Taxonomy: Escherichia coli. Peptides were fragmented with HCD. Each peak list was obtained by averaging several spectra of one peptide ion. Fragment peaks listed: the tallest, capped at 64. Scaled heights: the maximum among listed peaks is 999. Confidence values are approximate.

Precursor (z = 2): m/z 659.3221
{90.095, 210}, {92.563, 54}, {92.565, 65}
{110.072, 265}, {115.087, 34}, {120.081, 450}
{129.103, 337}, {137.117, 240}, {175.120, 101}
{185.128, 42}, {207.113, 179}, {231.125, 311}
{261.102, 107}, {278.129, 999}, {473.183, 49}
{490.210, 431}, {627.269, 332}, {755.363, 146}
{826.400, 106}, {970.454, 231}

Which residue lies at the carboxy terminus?
Residue: arginine (R).

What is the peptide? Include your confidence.
1. ISFGSAKHPDCR (almost certain)

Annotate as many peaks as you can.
[(175.120, "y1"), (278.129, "y2"), (490.210, "y4"), (627.269, "y5"), (755.363, "y6"), (826.400, "y7"), (970.454, "y9"), (261.102, "y2-NH3"), (473.183, "y4-NH3"), (110.072, "Imm-H"), (120.081, "Imm-F")]

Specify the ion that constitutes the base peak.
The peak at m/z 278.129 belongs to y2, i.e. the last 2 residues (CR), charge 1+.